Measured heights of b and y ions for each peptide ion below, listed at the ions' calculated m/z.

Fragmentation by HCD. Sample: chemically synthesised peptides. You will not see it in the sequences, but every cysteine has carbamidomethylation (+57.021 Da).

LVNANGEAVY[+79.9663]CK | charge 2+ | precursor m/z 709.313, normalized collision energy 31
147.113	6	y1
213.160	50	b2
307.143	28	y2
327.203	44	b3
398.240	14	b4
510.696	2	y8(2+)
512.283	4	b5
550.173	100	y3
569.304	1	b6
603.236	6	y10(2+)
649.242	39	y4
652.771	4	y11(2+)
720.279	73	y5
769.384	2	b8
849.321	13	y6
906.343	77	y7
1020.386	70	y8
1091.423	42	y9
1205.466	62	y10
1304.534	3	y11

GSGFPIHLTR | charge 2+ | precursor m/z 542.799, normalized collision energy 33
145.061	3	b2
175.119	4	y1
202.082	6	b3
276.167	5	y2
320.200	3	y5(2+)
349.151	3	b4
368.727	44	y6(2+)
389.251	9	y3
442.261	6	y7(2+)
446.203	1	b5
470.772	2	y8(2+)
514.288	2	y9(2+)
526.310	26	y4
639.394	10	y5
736.446	100	y6
883.515	2	y7
940.536	4	y8

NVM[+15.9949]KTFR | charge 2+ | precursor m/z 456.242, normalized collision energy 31
175.119	35	y1
214.119	47	b2
276.169	4	y4(2+)
322.187	18	y2
349.686	62	y5(2+)
361.154	9	b3
399.221	51	y6(2+)
423.235	75	y3
551.330	80	y4
698.365	100	y5

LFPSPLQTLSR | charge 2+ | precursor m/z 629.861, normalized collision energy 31
175.119	2	y1
261.160	15	b2
262.151	3	y2
375.235	2	y3
407.743	100	y7(2+)
451.259	18	y8(2+)
476.283	12	y4
499.785	85	y9(2+)
573.319	8	y10(2+)
604.341	23	y5
717.425	10	y6
814.478	84	y7
901.510	26	y8
998.563	95	y9

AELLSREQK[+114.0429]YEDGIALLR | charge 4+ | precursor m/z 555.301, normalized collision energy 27
175.119	7	y1
201.087	67	b2
236.666	6	y4(2+)
288.203	18	y2
293.208	2	y5(2+)
314.171	19	b3
401.287	31	y3
427.255	3	b4
472.324	100	y4
585.408	8	y5
597.983	17	y14(3+)
635.678	40	y15(3+)
642.430	25	y6
646.354	5	y10(2+)
673.372	60	y16(3+)
710.383	10	y11(2+)
716.387	7	y17(3+)
757.457	38	y7
788.884	3	b12(2+)
817.394	14	b13(2+)
852.955	5	y13(2+)
873.936	4	b14(2+)
886.499	26	y8
896.471	25	y14(2+)
927.489	7	b8
953.013	10	y15(2+)
1049.563	11	y9